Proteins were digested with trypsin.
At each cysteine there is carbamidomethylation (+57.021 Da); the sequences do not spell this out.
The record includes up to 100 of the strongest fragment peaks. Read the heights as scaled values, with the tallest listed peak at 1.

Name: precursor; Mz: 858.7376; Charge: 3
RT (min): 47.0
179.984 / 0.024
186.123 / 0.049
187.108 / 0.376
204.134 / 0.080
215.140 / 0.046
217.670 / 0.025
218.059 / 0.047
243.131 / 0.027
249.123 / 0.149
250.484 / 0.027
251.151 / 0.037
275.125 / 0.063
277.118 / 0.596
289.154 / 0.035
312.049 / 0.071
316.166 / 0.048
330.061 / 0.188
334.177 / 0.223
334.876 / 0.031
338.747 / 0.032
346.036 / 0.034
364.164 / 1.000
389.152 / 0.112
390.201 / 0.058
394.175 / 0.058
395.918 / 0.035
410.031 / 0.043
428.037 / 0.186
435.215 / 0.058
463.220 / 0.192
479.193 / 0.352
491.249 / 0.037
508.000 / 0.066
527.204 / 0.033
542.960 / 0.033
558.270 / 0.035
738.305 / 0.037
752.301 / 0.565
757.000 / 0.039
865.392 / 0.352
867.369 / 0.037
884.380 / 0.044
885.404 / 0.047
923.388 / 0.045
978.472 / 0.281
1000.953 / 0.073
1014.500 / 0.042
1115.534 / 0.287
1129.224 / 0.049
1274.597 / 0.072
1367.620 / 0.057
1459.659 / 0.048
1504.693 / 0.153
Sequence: SVFELTQQHHHDHLICLDCGK
Reliability: confident, 99%
Modified residues: only the fixed ones | Elemental formula: C110H168N34O34S2 | Calculated mass: 2573.1904 Da | Explained intensity: 79% | Bond coverage: 13 of 20 | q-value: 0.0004 | Measured neutral mass: 2573.191 Da | Residues the ladder does not order: S1-V2, L5-Q7, Q8-H9, H11-D12, C16-L17, G20-K21
Fragment annotation:
364.164  y3+
277.118  FE internal
752.301  y6+
187.108  b2+
479.193  y4+
865.392  y7+
1115.534  y9+
978.472  y8+
334.177  b3+
463.220  b4+
1504.693  y12+
249.123  FE-CO internal
389.152  CLD internal
204.134  y2+
275.125  HH internal
390.201  FEL internal
1367.620  y11+
186.123  y2-H2O+
1459.659  b12+
316.166  b3-H2O+
218.059  CG internal
885.404  y14++
215.140  LT internal
491.249  FELT internal
251.151  HL internal
558.270  y9++